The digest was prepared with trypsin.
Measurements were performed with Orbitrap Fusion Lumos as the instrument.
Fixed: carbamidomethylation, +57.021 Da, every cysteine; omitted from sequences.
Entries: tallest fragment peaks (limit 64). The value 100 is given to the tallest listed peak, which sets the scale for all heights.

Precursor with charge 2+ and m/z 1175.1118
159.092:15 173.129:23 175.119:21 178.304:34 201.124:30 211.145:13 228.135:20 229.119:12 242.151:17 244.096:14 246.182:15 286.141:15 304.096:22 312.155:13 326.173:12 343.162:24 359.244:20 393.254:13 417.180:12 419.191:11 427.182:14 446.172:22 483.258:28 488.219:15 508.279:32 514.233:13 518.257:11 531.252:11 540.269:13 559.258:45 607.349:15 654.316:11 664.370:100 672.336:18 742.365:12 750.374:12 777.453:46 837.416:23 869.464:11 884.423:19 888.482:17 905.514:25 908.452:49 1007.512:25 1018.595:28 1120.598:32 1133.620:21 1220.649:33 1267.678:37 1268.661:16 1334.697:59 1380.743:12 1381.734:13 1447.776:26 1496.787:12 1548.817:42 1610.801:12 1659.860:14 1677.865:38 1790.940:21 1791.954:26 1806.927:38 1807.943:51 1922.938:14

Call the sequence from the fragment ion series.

The precursor ion at m/z 1175.1118 carries charge 2+, so its neutral mass is 2348.209 Da.

y ions read from the C-terminal end; the starting point is water plus a proton (19.018):
y2 246.182: +227.164 = a gap, perhaps K + V
y3 393.254: +147.072 = F
y4 508.279: +115.025 = D
y5 607.349: +99.070 = V
y6 664.370: +57.021 = G
y7 777.453: +113.083 = L/I
y8 905.514: +128.061 = Q
y9 1018.595: +113.081 = L/I
y10 1133.620: +115.025 = D
y11 1220.649: +87.029 = S
y12 1334.697: +114.048 = N
y13 1447.776: +113.079 = L/I
y14 1548.817: +101.041 = T
y15 1677.865: +129.048 = E
y16 1790.940: +113.075 = L/I
Whole peptide (MH+) minus the last y ion: 558.28 = residues not identified by this step

b ladder, starting at 1.007 for a proton, read from the N-terminus:
b(n) 559.258: +558.251 = residues not identified by this step
b(n) 672.336: +113.078 = L/I

From these steps alone: <gap 558.251>LETLNSDLQLGVDF<gap 227.164>. L is written for L/I.

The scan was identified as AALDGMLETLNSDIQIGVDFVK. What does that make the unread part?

AALDGM accounts for the 558.251 gap (calc. 558.247).
VK accounts for the 227.164 gap (calc. 227.163).
Total: 2348.193 Da calculated, 2348.209 Da from the precursor.

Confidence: 99%
Peak identities:
y(6): 664.370
y(12): 1334.697
y(7): 777.453
b(6): 559.258
y(14): 1548.817
y(15): 1677.865
y(11): 1220.649
y(4): 508.279
LD-CO internal: 201.124
y(9): 1018.595
y(13): 1447.776
y(16) isotope: 1791.954
y(8): 905.514
DGM internal: 304.096
y(16): 1790.940
y(10): 1133.620
LN internal: 228.135
b(9)-H2O: 884.423
b(7): 672.336
y(8)-NH3: 888.482
IQ internal: 242.151
y(5): 607.349
y(2): 246.182
LDG internal: 286.141
y(15)-H2O: 1659.860
y(3): 393.254
LD internal: 229.119
LDGM internal: 417.180
b(7)-H2O: 654.316
GVDF internal: 419.191